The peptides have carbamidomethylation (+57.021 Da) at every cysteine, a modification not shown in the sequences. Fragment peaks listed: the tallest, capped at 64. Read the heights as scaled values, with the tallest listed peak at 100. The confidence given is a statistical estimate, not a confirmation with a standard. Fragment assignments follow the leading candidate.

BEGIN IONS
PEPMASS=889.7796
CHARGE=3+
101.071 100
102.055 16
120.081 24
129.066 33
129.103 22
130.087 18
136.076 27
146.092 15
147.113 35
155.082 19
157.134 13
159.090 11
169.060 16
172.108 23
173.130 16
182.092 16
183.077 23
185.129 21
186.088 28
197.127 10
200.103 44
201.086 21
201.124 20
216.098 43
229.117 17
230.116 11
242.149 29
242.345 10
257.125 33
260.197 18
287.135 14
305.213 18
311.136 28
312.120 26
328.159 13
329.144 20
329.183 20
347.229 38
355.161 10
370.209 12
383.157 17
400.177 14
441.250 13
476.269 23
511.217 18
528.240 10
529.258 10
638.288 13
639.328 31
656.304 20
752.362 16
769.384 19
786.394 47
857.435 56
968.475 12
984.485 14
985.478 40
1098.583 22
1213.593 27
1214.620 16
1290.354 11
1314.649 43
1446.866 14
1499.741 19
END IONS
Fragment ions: y1 +K at 147.113, y2 +L at 260.197, y3 +S at 347.229, y4 +E at 476.269, y5 +Y at 639.328, y6 +F at 786.394, y7 +A at 857.435, y9 +LQ at 1098.583, y10 +D at 1213.593, y11 +T at 1314.649, y13 +GQ at 1499.741, b2 +QA at 200.103, b3 +E at 329.144, b4 +A at 400.177, b5 +Q at 528.240, b6 +Q at 656.304, b7 +L at 769.384, b9 +SQ at 984.485, y1-H2O at 129.103, y1-NH3 at 130.087, y8-NH3 at 968.475, b2-H2O at 182.092, b2-NH3 at 183.077, b3-H2O at 311.136, b3-NH3 at 312.120, b4-NH3 at 383.157, b5-NH3 at 511.217, b6-H2O at 638.288, b7-NH3 at 752.362, a1 at 101.071, a2 at 172.108, internal-AG at 129.066, internal-LA-CO at 157.134, internal-LS-CO at 173.130, internal-LA at 185.129, internal-GQ at 186.088, internal-AE at 201.086, internal-LS at 201.124, internal-SQ at 216.098, internal-DL at 229.117, internal-QL at 242.149, internal-QQ at 257.125, internal-GQT at 287.135, internal-AQQ at 328.159, internal-QLS at 329.183, internal-QQL at 370.209, immonium E at 102.055, immonium F at 120.081, immonium Y at 136.076
Proposed sequence: QAEAQQLSQLAGQTDLQAFYESLK (very high, 99%)
Chemical formula: C116H183N31O41; Mass error: -0.7 ppm; Share of listed intensity explained: 85%; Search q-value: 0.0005; Organism: Cupriavidus necator; Precursor neutral mass: 2666.317 Da; Stretches of unproven order: Q1-A2, S8-Q9, L10-A11, G12-Q13, L16-Q17

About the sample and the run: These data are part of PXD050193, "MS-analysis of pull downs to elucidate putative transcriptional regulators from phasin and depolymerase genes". Sample origin: Cupriavidus necator H16. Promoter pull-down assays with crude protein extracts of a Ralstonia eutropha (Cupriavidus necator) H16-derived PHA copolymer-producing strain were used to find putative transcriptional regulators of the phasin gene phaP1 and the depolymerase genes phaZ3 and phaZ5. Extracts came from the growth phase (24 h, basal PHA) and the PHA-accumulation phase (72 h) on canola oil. The protein sample was treated with trypsin for digestion. The spectra were recorded on Q Exactive HF. Processing: isotope clusters collapsed and converted to charge 1; other peaks left as measured.